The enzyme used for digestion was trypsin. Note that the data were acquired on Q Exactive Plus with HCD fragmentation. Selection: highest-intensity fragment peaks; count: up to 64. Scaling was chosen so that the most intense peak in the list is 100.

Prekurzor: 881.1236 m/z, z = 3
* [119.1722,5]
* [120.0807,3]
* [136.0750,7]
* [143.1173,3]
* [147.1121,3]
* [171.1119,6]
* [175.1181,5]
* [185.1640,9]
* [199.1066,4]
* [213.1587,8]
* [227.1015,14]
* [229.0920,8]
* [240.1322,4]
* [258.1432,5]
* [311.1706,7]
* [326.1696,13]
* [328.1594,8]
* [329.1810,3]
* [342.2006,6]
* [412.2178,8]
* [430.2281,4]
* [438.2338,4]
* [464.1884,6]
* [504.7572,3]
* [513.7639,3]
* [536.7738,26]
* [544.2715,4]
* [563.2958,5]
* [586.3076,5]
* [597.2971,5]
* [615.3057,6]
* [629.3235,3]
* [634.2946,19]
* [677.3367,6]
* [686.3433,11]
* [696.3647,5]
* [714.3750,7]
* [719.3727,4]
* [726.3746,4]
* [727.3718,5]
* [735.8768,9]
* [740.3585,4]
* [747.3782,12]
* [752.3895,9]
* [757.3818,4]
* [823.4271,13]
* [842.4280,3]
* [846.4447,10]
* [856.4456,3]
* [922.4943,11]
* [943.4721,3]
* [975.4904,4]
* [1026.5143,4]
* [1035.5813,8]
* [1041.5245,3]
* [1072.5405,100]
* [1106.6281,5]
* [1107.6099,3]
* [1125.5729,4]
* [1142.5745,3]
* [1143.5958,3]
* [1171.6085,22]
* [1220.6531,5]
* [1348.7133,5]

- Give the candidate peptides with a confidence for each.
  {"VASATGGAVQTTVNNVVPEVLGIC(cam)ER": 0.99}

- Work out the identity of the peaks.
  143.1173 a2
171.1119 b2
175.1181 y1
199.1066 internal PE-CO
227.1015 internal PE
229.0920 internal NN
240.1322 b3-H2O
258.1432 b3
311.1706 b4-H2O
326.1696 internal VPE
328.1594 internal VNN
329.1810 b4
412.2178 b5-H2O
430.2281 b5
464.1884 y3
536.7738 y9^2
544.2715 b7
586.3076 y10^2
597.2971 b8-H2O
615.3057 b8
634.2946 y5
696.3647 b9-H2O
714.3750 b9
747.3782 y6
842.4280 b10
846.4447 y7
943.4721 b11
975.4904 y8
1026.5143 b12-H2O
1072.5405 y9
1143.5958 b13
1171.6085 y10
Looks chimeric with: VIEAGANALVAGSAVYGAK (2+), giving y1 147.1121, b2 213.1587, b3 342.2006, y4 438.2338, b8 726.3746, y8 752.3895, y9 823.4271, y10 922.4943, y11 1035.5813, y13 1220.6531, y15 1348.7133